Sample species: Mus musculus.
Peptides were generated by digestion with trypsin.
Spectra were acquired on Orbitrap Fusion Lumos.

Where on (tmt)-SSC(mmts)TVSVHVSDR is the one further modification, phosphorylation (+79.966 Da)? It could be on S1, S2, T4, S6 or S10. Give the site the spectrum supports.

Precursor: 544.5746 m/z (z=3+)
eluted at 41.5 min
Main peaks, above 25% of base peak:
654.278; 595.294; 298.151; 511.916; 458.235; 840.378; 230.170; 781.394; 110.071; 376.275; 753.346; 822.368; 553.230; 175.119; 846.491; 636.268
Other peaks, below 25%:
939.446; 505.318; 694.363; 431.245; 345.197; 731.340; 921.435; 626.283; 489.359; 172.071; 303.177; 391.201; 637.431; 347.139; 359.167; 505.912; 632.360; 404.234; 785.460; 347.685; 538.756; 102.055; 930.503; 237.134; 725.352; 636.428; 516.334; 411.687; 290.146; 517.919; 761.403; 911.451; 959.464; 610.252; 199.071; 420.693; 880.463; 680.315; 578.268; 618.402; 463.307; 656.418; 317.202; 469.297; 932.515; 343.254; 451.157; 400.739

ion(s): y(5)++ at 347.139, b(6)+ at 840.378 and b(7)+ at 939.446 | fits: S10 | does not fit: S6. ion(s): b(4)+ at 654.278, b(5)+ at 753.346 and b(6)+ at 840.378 | fits: S10 | does not fit: T4. S10 fits b(4)+ at 654.278, b(5)+ at 753.346 and b(6)+ at 840.378; the alternative, S2, fails to. S10 is the site: (tmt)-SSC(mmts)TVSVHVS(ph)DR.

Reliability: secure
Peak assignments:
imm(H): 110.07
y(1)+: 175.12
cleaved tag: 230.17
internal-VH: 237.13
y(2)+: 290.15
y(5)-H3PO4++: 298.15
b(1)+: 317.20
y(5)++: 347.14
y(6)-H3PO4++: 347.69
y(3)-H3PO4+: 359.17
y(7)-H3PO4++: 391.20
b(2)+: 404.23
y(4)-H3PO4+: 458.24
prec-H3PO4+++: 511.92
b(8)++: 538.76
b(3)+: 553.23
y(5)-H3PO4+: 595.29
a(4)+: 626.28
b(4)-H2O+: 636.27
b(4)+: 654.28
b(11)-H3PO4++: 680.32
y(6)-H3PO4+: 694.36
a(5)+: 725.35
b(5)+: 753.35
y(7)-H3PO4+: 781.39
b(6)-H2O+: 822.37
b(6)+: 840.38
y(8)-H3PO4+: 880.46
a(7)+: 911.45
b(7)-H2O+: 921.44
b(7)+: 939.45